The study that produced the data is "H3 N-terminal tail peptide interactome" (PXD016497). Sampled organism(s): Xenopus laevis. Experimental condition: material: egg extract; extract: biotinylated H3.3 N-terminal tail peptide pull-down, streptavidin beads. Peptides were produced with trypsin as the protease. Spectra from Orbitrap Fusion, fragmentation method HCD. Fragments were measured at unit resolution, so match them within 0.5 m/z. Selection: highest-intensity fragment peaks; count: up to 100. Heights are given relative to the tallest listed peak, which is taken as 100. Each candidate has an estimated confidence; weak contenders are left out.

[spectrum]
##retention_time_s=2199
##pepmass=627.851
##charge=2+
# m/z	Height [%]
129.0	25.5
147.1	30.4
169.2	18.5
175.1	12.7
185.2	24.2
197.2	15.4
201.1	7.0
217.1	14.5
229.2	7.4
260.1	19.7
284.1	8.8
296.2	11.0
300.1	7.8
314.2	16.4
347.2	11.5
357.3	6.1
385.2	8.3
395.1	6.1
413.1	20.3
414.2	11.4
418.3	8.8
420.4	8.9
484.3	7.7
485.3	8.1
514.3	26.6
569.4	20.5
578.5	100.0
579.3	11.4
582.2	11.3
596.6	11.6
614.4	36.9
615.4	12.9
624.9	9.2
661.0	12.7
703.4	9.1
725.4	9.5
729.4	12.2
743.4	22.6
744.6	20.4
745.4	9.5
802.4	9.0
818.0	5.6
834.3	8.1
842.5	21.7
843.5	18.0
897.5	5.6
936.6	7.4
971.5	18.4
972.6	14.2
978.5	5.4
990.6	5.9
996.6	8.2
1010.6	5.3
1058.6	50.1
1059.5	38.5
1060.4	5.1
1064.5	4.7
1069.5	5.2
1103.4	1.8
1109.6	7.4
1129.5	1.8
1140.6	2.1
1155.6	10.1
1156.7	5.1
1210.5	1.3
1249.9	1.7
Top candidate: VPSEVEPVASIK
Probability correct: 99%
Chemical formula: C56H95N13O19; Theoretical neutral mass: 1253.6867 Da; Backbone bonds with an ion: 10 of 11; Observed mass: 1253.687 Da; Order not fixed by the main ion series: P7-V8
Peak assignments:
578.5,y11^2+
1058.6,y10
1059.5,y10 iso1
614.4,y6
147.1,y1
129.0,y1-H2O
743.4,y7
842.5,y8
569.4,y11-H2O^2+
413.1,b4
260.1,y2
169.2,a2
971.5,y9
197.2,b2
972.6,y9 iso1
615.4,y6 iso1
347.2,y3
1155.6,y11
725.4,y7-H2O
284.1,b3
418.3,y4
385.2,a4
484.3,a5
395.1,b4-H2O
978.5,b10-NH3
1156.7,y11 iso1